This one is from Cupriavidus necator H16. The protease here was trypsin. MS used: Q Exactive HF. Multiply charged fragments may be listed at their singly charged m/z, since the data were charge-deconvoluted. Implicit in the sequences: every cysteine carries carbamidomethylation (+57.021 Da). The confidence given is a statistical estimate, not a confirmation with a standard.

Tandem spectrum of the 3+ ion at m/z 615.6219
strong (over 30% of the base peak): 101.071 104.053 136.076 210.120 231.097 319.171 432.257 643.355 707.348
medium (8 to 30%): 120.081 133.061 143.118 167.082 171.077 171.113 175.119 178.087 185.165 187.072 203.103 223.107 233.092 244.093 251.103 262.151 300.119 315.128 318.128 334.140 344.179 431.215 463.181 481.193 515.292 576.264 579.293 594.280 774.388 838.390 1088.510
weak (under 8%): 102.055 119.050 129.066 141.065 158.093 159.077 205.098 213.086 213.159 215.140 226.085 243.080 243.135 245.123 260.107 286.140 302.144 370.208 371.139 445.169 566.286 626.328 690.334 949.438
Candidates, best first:
- YSTEIVADQMQM[+15.9949]LGSR, probability 0.99
Elemental formula: C76H125N21O28S2
Mass error: -0.3 ppm
Share of listed intensity explained: 84%
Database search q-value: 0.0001
Neutral mass: 1843.844 Da
Peaks accounted for:
- y1, 175.12
- y2, 262.15
- y3, 319.17
- y4, 432.26
- y5, 579.29
- y6, 707.35
- y7, 838.39
- b2, 251.10
- b4, 481.19
- b5, 594.28
- y1-NH3, 158.09
- y2-NH3, 245.12
- y3-NH3, 302.14
- y5-CH4SO, 515.29
- y6-CH4SO, 643.36
- y7-CH4SO, 774.39
- y10-CH4SO, 1088.51
- b2-H2O, 233.09
- b3-H2O, 334.14
- b4-H2O, 463.18
- b5-H2O, 576.26
- a2, 223.11
- a5, 566.29
- internal VA-CO, 143.12
- internal AD-CO, 159.08
- internal VA, 171.11
- internal IV-CO, 185.17
- internal AD, 187.07
- internal TE-CO, 203.10
- internal TE-H2O, 213.09
- internal IV, 213.16
- internal EI-CO, 215.14
- internal TE, 231.10
- internal EI, 243.14
- internal DQ, 244.09
- internal QM, 260.11
- internal VAD, 286.14
- internal STE-H2O, 300.12
- internal ADQ, 315.13
- internal STE, 318.13
- internal TEI, 344.18
- internal STEI, 431.22
- imm. Q, 101.07
- imm. E, 102.06
- imm. M, 104.05
- imm. Y, 136.08